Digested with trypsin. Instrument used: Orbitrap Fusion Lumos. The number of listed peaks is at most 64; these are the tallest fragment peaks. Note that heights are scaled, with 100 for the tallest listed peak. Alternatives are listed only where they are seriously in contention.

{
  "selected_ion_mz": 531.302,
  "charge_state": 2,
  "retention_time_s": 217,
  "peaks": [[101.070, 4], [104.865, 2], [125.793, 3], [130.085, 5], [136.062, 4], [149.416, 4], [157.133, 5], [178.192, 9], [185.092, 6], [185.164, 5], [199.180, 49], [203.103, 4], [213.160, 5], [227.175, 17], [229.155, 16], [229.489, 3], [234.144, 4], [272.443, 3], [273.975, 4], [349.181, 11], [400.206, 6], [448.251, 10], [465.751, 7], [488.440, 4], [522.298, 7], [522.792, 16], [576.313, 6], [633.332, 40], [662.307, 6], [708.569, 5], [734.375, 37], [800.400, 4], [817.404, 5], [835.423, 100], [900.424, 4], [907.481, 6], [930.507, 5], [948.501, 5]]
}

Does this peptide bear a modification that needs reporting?
No modification to report.

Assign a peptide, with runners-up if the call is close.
{"LLTTGQVSSR": "confident"}

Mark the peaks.
ion	m/z
imm. Q	101.070
internal TT-H2O	185.092
a2	199.180
internal TT	203.103
b2	227.175
y3	349.181
y4	448.251
y9-H2O++	465.751
prec-H2O++	522.298
prec-NH3++	522.792
y5	576.313
y6	633.332
y7	734.375
y8-H2O	817.404
y8	835.423
y9-H2O	930.507
y9	948.501

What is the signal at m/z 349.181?
m/z 349.181 is assigned as y3, that is, the last 3 residues (SSR), charge 1+.

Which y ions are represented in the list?
y3, y4, y5, y6, y7, y8 and y9.